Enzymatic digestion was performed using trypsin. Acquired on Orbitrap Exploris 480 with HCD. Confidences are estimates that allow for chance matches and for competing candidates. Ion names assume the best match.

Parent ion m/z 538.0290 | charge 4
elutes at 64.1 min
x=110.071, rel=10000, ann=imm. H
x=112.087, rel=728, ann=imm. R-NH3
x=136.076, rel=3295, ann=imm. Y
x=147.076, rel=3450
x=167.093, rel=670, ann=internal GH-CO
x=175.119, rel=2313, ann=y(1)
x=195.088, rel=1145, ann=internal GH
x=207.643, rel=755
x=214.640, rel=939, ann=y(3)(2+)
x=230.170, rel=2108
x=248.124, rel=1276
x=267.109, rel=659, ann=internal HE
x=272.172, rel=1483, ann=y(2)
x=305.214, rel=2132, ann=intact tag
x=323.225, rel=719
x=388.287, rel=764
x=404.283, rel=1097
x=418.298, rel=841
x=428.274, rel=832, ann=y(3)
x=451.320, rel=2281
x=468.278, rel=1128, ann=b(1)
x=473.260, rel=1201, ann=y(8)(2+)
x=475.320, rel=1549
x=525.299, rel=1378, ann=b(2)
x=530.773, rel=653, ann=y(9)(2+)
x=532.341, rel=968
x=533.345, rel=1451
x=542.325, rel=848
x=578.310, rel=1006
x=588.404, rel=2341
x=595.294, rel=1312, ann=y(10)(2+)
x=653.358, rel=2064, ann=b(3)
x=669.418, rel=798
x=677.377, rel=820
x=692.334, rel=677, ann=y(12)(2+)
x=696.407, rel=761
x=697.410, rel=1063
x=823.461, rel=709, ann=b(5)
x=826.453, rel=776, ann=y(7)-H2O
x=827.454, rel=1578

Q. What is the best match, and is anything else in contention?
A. [+304.2071]-YGQLGHEDTTSLDRPR
Posterior probability: 0.99

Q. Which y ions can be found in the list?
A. y1, y2, y3, y8, y9, y10 and y12.

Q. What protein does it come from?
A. RCC1 domain-containing protein 1 (RCCD1, A6NED2), residues 329 to 344.

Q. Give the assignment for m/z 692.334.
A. At m/z 692.334 the ion is y(12)(2+), which denotes the last 12 residues (GHEDTTSLDRPR), charge 2+.